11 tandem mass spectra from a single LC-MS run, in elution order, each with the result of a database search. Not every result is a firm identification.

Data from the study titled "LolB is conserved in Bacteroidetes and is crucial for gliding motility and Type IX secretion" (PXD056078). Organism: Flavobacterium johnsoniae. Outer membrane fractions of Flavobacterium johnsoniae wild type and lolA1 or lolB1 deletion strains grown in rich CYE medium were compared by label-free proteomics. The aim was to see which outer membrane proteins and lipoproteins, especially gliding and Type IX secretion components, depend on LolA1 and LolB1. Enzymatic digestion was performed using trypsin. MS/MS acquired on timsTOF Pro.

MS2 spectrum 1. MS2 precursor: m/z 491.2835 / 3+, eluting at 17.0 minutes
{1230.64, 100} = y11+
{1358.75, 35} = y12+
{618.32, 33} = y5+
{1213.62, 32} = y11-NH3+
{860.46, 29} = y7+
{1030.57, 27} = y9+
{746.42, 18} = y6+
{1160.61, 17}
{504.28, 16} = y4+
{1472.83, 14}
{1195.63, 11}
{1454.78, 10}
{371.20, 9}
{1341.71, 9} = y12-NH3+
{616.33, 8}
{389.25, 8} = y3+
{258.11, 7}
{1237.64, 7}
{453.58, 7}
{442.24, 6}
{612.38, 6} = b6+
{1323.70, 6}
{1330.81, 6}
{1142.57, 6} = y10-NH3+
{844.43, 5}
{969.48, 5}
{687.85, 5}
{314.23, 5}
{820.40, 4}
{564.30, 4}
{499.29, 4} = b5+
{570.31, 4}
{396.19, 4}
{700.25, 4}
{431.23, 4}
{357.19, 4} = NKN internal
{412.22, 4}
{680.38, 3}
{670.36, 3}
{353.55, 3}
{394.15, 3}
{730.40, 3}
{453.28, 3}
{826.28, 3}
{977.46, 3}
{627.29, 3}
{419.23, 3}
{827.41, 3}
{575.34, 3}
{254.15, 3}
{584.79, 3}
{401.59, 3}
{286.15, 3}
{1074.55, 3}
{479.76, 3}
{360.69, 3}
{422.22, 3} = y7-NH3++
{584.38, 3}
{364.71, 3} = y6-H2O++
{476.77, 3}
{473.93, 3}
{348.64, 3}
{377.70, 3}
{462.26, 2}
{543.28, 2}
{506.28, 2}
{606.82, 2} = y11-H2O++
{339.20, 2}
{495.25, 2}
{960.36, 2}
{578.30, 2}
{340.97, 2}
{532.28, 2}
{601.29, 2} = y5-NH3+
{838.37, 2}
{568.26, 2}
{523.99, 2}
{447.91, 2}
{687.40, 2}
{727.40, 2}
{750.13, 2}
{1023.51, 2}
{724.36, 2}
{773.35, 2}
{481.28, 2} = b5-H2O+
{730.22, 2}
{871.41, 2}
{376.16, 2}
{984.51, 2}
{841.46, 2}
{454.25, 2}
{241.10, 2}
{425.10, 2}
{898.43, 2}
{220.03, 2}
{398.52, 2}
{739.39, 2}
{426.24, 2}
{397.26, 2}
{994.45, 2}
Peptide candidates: {"LKAEGINKNDLTR": "99%"}
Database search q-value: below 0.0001
Precursor neutral mass: 1470.829 Da

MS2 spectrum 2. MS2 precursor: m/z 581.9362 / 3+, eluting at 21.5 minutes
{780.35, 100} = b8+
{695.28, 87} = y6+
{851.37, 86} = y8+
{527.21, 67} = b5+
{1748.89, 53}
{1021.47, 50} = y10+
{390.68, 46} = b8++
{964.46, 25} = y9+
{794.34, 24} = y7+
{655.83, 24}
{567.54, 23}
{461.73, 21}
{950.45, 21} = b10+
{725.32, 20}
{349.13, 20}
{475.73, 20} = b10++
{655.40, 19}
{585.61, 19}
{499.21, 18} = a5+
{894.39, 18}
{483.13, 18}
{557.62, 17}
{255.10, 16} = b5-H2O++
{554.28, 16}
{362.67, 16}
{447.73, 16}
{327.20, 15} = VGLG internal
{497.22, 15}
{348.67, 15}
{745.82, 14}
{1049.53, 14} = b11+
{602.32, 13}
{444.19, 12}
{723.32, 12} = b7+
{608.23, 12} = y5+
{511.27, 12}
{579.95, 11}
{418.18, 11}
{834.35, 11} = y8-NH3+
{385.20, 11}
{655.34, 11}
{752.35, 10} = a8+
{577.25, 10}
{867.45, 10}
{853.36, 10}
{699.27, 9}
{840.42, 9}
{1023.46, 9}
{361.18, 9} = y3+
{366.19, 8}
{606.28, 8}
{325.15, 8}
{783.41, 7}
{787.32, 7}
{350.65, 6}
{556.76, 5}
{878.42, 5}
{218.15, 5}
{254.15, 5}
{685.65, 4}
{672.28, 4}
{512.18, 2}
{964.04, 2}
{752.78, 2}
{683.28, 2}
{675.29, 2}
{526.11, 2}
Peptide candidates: {"HAASC[Carbamidomethyl]PVGLGVSC[Carbamidomethyl]SADR": "99%"}
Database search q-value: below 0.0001
Precursor neutral mass: 1742.787 Da

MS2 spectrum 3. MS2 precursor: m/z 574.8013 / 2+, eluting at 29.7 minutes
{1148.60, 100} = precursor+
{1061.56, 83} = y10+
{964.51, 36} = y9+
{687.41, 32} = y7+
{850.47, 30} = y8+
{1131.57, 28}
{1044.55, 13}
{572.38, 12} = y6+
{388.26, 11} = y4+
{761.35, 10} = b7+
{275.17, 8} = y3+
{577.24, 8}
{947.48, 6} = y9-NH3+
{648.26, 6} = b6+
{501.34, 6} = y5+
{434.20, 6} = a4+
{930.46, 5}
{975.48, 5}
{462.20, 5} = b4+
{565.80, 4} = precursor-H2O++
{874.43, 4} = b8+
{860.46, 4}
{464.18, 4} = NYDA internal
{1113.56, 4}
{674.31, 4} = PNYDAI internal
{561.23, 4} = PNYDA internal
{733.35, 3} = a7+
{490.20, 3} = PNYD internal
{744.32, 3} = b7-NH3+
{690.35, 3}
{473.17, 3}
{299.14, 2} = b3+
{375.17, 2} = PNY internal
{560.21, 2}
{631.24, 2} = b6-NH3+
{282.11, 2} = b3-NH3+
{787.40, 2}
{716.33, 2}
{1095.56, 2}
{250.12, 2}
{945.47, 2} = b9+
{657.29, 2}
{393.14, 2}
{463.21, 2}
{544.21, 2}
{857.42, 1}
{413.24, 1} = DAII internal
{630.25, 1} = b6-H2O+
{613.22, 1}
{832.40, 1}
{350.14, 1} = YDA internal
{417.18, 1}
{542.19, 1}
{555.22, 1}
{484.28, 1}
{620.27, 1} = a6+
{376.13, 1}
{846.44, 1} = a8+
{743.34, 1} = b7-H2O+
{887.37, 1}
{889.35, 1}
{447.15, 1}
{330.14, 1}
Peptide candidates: {"SPNYDAIIAGK": "99%"}
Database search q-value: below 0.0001
Precursor neutral mass: 1147.588 Da

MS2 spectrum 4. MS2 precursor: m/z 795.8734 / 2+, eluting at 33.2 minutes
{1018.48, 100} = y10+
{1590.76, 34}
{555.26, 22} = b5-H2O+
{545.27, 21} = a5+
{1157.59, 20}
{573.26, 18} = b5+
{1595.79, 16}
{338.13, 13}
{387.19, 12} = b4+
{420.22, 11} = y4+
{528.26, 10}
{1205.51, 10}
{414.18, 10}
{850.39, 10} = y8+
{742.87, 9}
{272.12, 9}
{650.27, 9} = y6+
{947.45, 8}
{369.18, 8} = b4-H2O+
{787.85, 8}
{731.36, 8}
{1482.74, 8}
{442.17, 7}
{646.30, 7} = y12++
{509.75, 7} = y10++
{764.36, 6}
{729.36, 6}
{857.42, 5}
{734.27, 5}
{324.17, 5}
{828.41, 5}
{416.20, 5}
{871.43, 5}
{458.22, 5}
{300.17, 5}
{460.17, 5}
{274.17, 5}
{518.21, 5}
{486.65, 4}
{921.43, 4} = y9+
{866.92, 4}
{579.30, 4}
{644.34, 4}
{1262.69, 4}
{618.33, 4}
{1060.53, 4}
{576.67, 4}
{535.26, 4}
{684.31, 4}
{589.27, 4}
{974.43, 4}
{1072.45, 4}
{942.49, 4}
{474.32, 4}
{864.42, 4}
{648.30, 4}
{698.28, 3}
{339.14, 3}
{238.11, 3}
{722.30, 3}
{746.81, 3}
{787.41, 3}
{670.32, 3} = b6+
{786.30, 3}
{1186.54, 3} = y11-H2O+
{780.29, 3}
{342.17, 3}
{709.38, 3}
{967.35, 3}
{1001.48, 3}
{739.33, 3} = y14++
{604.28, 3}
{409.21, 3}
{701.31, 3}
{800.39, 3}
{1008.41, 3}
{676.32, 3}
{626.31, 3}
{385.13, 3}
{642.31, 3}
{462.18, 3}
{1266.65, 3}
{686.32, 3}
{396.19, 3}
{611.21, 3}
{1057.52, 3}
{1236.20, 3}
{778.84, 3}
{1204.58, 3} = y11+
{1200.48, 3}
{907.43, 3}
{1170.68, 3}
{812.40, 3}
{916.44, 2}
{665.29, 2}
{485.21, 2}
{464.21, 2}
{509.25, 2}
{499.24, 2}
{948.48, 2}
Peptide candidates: {"IADSWPASIDDSSAR": "99%"}
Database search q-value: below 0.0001
Precursor neutral mass: 1589.732 Da

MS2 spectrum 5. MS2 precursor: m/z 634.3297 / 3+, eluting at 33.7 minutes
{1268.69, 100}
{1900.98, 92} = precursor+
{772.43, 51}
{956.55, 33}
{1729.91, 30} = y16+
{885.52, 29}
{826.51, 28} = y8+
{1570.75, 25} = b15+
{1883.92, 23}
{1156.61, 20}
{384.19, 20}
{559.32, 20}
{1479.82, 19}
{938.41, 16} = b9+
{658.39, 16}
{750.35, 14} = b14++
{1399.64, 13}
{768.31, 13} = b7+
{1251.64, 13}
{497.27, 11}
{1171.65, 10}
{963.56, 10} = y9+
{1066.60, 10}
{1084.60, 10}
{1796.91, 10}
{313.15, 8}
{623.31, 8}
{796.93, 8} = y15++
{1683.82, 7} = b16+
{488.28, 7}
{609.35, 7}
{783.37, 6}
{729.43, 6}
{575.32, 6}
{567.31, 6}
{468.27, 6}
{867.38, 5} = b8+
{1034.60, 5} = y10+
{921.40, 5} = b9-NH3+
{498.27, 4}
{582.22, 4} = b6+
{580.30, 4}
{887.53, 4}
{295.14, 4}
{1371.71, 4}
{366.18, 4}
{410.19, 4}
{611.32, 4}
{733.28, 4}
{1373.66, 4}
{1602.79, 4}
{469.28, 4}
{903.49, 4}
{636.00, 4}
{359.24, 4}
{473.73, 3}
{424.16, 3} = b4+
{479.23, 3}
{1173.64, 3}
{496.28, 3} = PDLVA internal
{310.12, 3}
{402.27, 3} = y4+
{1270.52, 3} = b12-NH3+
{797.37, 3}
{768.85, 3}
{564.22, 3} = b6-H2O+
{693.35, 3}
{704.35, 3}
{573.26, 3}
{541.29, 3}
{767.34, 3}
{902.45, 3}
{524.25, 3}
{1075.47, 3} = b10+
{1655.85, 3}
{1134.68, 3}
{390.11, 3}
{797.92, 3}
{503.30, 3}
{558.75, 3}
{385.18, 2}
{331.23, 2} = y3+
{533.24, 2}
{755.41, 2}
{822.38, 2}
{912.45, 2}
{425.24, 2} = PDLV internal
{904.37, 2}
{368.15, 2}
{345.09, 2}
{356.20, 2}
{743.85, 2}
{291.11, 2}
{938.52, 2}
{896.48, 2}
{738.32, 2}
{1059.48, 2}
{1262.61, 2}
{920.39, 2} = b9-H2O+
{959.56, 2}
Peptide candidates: {"NGHDGTWVAHPDLVAIAK": "99%"}
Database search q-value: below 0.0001
Precursor neutral mass: 1899.967 Da

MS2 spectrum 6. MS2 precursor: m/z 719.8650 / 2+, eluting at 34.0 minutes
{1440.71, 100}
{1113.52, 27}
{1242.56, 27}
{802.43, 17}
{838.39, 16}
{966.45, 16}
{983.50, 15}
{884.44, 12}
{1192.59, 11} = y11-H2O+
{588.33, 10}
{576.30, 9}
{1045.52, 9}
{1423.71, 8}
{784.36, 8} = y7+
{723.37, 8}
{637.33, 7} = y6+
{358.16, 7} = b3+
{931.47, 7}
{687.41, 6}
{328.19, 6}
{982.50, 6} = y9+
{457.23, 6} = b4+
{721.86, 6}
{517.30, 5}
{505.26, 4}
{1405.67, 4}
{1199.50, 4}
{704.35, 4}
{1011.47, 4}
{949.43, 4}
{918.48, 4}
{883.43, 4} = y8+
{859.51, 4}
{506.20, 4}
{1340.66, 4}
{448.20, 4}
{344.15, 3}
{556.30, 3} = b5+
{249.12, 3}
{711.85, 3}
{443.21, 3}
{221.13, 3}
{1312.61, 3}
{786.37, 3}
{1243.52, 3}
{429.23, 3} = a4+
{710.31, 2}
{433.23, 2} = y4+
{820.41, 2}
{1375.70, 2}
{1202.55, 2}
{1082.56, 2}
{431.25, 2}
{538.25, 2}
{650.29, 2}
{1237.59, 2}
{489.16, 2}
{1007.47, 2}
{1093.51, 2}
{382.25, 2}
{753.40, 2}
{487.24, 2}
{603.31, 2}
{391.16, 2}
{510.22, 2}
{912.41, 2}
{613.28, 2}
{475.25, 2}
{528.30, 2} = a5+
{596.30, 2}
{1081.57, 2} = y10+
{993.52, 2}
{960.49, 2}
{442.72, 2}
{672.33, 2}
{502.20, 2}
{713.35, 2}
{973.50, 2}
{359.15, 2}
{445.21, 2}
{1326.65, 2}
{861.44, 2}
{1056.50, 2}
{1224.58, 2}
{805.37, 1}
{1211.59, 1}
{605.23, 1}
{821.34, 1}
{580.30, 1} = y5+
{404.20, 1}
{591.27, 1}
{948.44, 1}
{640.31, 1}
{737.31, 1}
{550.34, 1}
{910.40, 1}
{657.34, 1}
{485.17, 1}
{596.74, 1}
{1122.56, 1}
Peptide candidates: {"LDEVVVM[Oxidation]GFASQK": "90%"}
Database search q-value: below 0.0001
Precursor neutral mass: 1437.715 Da
Probably mixed in: VVEFQDFATEQK (2+, m/z 720.86): 328.19 b3+ | 475.25 b4+ | 505.26 y4+ | 576.30 y5+ | 603.31 b5+ | 723.37 y6+ | 838.39 y7+ | 966.45 y8+ | 1113.52 y9+ | 1242.56 y10+

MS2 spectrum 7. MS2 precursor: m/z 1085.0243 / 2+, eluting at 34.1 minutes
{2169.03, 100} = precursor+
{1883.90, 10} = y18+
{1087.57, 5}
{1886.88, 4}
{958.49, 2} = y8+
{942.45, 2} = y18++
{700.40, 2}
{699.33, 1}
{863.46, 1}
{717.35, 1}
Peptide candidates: {"WVPGEGGGDVWAPENTDKVR": "60%", "none of these": "40%"}
Precursor neutral mass: 2168.034 Da

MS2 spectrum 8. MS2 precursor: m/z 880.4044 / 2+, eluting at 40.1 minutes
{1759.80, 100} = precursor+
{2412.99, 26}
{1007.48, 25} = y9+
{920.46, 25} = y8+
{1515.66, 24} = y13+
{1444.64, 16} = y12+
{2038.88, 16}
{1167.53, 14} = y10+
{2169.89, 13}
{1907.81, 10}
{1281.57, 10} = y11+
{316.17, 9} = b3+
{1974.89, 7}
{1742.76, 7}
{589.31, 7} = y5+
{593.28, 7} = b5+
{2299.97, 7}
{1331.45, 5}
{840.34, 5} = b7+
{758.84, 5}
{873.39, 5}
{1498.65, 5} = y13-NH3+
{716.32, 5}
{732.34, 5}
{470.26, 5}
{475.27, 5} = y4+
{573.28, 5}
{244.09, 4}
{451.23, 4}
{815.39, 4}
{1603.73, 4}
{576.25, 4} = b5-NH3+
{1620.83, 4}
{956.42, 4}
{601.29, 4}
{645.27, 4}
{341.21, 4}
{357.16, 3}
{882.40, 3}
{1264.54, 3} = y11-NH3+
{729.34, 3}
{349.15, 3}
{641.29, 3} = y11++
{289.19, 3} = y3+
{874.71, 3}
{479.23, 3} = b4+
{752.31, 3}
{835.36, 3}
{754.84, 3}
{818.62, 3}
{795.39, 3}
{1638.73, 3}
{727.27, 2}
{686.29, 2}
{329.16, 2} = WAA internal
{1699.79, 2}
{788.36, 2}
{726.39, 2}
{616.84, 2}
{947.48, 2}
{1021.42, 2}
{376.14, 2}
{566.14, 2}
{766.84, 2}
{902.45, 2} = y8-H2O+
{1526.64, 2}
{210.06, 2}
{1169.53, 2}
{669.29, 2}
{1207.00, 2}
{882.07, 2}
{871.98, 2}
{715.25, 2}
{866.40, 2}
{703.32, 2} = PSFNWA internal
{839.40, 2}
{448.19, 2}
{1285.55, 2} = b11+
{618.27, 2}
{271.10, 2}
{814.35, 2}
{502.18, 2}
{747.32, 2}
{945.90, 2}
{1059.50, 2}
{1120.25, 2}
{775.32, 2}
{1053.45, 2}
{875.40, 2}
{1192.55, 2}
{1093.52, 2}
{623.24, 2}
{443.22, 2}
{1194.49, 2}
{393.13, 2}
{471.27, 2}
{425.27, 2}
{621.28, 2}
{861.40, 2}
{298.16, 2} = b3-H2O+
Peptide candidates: {"MLAYNC[Carbamidomethyl]SPSFNWAAK": "99%"}
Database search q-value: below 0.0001
Precursor neutral mass: 1758.794 Da
Probably mixed in: ILNEMMTYADTM[Oxidation]YINTNEHYR (3+, m/z 880.40): 470.26 b4+ | 732.34 b6+ | 2038.88 y16+ | 2412.99 y19+

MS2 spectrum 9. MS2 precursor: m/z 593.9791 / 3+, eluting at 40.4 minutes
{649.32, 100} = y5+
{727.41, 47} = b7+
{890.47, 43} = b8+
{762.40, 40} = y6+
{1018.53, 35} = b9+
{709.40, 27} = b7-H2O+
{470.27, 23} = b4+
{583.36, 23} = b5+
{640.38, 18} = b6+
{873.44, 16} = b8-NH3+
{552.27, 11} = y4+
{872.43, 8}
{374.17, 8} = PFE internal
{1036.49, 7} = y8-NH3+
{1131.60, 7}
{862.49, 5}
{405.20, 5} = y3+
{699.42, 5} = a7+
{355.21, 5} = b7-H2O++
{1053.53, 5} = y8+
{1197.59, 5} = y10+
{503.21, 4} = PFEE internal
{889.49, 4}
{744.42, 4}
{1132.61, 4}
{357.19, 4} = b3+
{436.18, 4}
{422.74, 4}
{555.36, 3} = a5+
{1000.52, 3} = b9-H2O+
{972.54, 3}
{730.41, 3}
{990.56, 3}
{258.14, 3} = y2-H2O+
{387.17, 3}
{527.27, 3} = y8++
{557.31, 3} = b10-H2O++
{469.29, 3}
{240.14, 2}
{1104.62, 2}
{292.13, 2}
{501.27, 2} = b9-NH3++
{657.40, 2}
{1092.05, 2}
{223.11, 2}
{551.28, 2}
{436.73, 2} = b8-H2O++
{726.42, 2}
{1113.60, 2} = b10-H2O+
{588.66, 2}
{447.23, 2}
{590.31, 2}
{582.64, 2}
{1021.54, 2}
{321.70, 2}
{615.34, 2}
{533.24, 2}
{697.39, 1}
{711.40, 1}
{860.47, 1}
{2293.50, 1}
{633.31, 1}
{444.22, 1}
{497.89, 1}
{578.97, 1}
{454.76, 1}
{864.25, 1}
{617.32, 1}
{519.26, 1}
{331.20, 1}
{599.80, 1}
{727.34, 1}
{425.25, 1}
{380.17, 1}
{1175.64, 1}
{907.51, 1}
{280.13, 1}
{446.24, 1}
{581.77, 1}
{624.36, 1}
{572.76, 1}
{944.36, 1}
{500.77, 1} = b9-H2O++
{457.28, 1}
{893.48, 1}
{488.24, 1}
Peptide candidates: {"RAELIGSYQLPFEEK": "99%"}
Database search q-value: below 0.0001
Precursor neutral mass: 1778.915 Da

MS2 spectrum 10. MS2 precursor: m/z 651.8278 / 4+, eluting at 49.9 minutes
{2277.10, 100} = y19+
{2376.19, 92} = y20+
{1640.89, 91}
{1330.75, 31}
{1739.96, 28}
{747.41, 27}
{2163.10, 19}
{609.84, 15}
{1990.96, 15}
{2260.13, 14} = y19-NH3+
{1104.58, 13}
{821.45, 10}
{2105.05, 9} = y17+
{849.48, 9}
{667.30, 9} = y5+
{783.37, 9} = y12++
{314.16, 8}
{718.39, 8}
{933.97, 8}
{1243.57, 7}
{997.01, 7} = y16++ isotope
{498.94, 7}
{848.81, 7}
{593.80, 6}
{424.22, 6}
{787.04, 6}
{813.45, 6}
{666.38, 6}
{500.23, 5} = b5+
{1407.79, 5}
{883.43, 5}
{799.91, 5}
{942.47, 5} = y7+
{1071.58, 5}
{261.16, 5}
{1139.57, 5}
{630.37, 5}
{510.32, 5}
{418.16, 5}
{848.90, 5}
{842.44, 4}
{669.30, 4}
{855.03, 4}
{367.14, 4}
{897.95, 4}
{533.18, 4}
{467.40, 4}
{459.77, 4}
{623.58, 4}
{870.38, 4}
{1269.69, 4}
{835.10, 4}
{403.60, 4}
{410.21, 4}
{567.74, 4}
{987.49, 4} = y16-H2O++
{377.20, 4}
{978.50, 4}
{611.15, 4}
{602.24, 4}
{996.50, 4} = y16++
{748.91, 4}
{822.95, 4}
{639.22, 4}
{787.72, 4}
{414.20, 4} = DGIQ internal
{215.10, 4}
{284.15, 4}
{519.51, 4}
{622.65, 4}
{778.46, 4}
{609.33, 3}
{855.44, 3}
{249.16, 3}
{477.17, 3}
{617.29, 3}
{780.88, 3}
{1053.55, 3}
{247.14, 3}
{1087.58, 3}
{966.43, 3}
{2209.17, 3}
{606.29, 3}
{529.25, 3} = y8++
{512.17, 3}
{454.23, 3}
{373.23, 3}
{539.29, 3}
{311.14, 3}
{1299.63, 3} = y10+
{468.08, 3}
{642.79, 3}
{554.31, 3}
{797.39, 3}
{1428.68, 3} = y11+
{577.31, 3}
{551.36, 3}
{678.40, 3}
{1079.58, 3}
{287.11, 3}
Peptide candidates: {"DIVDGIQAVKHEIEDFKYEAER": "90%"}
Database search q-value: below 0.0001
Precursor neutral mass: 2603.282 Da
Probably mixed in: DVVFYLIGIRPEYQNK (3+, m/z 652.02): 215.10 b2+ | 261.16 y2+ | 1104.58 y9+ | 1330.75 y11+ | 1640.89 y13+ | 1739.96 y14+

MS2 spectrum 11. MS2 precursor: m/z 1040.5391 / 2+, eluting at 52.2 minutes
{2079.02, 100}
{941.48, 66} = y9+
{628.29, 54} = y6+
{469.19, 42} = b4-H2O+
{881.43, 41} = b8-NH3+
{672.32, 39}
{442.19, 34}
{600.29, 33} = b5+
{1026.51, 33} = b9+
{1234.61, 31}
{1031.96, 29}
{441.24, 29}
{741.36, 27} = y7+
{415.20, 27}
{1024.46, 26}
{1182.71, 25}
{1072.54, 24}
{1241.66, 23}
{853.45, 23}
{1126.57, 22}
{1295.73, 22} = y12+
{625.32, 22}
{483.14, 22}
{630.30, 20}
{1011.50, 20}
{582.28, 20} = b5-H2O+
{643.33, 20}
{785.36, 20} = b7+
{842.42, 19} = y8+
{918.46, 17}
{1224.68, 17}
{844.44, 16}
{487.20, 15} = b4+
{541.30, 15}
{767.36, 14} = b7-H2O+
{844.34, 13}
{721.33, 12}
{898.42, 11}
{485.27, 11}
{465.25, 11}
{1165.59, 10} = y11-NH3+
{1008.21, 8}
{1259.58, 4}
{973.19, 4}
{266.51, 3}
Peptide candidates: {"ELEDLANLQLVTLYSSSGK": "90%"}
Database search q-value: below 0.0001
Precursor neutral mass: 2079.064 Da